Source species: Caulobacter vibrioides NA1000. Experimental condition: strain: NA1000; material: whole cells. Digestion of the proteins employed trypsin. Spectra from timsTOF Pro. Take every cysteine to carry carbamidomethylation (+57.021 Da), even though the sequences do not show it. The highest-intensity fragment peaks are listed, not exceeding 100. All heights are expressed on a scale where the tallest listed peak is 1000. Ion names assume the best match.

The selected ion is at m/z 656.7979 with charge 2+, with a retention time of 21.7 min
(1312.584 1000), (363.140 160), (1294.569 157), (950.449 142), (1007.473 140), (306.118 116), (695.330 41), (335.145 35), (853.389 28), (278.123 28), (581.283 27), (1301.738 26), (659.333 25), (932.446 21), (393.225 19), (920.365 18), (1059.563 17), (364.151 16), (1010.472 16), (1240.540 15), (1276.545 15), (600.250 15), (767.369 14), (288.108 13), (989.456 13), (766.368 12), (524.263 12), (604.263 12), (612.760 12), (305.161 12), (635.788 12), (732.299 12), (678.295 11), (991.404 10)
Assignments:
- y7, 853.389
- y8, 950.449
- y9, 1007.473
- b4, 363.140
- y8-H2O, 932.446
- y9-H2O, 989.456
- parent, 1312.584
Suggested sequence: GTM[Oxidation]GPLESYADR (fairly high, 90%)
Monoisotopic mass: 1311.5765 Da | Mass error: +3.6 ppm | Share of listed intensity explained: 68% | Backbone bonds with an ion: 3 of 11 | Protein match: Bacteriophage tail tape measure C-terminal domain-containing protein (CA606_18540, A0A290MYV1) | Residues: 593-604 | Neutral mass: 1311.581 Da | Order not shown by the fragments: G1-M3, L6-R12